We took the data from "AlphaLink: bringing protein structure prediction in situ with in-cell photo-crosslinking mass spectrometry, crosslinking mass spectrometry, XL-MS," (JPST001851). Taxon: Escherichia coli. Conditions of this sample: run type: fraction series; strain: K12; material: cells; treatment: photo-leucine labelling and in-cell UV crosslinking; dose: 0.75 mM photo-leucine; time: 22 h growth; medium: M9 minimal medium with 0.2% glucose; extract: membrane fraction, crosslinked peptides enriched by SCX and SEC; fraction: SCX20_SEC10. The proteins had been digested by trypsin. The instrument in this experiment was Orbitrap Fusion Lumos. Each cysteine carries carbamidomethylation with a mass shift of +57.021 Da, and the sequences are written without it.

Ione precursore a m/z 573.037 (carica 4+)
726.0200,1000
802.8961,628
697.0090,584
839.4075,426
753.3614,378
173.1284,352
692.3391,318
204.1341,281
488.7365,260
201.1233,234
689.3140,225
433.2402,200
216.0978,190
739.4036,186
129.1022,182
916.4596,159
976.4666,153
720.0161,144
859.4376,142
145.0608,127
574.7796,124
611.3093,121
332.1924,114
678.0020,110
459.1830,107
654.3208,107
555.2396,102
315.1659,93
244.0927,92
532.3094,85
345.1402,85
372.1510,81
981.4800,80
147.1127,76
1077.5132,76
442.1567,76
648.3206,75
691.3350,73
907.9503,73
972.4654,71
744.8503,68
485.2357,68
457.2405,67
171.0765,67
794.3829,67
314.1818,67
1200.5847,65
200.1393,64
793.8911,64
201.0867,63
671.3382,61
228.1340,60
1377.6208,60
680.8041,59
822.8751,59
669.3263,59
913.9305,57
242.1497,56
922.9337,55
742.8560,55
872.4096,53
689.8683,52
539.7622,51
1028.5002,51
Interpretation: ISGAENIVKNDATHFCVTQGK (99%)
Modifications: only the fixed ones; Chemical formula: C97H157N29O33S; Calculated monoisotopic mass: 2288.1219 Da; Cleavages seen: 19 of 20; Order not shown by the fragments: N10-D11
Ions assigned: 726.02 is y20+++, 802.90 is y14++, 697.01 is y19+++, 839.41 is y7, 753.36 is y13++, 173.13 is a2, 692.34 is y6, 204.13 is y2, 488.74 is y8++, 201.12 is b2, 689.31 is y12++, 433.24 is y4, 216.10 is internal SGA, 129.10 is y1-H2O, 916.46 is y16++, 976.47 is y8, 859.44 is y15++, 145.06 is internal SG, 574.78 is y10++, 611.31 is y16+++, 332.19 is y3, 678.00 is y18+++, 654.32 is y17+++, 555.24 is b6-NH3, 315.17 is y3-NH3, 244.09 is internal EN, 532.31 is y5, 345.14 is internal SGAE, 372.15 is internal GAEN, 147.11 is y1, 1077.51 is y9, 907.95 is y16-NH3++, 972.47 is y17-NH3++, 744.85 is y13-NH3++, 457.24 is internal VKND, 794.38 is y14-NH3++, 314.18 is y3-H2O, 200.14 is internal NI-CO, 793.89 is y14-H2O++, 201.09 is internal AE, 228.13 is internal NI, 1377.62 is y12, 680.80 is y12-NH3++